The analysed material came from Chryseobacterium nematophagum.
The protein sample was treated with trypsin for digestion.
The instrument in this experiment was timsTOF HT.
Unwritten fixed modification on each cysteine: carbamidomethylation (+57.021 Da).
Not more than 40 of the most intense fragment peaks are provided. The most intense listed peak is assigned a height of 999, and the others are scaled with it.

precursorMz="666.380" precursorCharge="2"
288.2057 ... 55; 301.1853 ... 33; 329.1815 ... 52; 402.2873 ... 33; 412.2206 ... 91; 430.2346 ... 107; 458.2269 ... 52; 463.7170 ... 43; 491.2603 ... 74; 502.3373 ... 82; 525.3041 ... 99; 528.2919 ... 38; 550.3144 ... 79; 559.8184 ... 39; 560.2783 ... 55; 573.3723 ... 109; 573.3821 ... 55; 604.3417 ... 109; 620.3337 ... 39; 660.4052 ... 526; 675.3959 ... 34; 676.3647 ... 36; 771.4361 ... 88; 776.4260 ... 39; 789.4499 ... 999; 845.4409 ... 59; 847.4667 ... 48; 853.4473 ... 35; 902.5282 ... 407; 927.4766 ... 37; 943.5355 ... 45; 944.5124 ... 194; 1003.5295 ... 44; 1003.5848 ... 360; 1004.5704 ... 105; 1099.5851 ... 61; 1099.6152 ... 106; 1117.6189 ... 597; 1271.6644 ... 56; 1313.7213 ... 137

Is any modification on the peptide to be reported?
No, none.

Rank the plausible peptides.
TINTLESATLRL [confident]

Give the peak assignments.
ion	m/z
y2	288.2057
a3	301.1853
b3	329.1815
b4-H2O	412.2206
b4	430.2346
int(NTLE)	458.2269
y4	502.3373
b5-H2O	525.3041
y10-H2O++	550.3144
y5	573.3723
y6	660.4052
y7-H2O	771.4361
y7	789.4499
y8	902.5282
y9	1003.5848
y10-H2O	1099.6152
y10	1117.6189

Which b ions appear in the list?
b3 and b4.

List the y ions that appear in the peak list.
y2, y4, y5, y6, y7, y8, y9 and y10.

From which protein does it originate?
T9SS C-terminal target domain-containing protein (D1631_13130, A0A3M7THP5), residues 839 to 850; it is shared, with other genes numbering 1.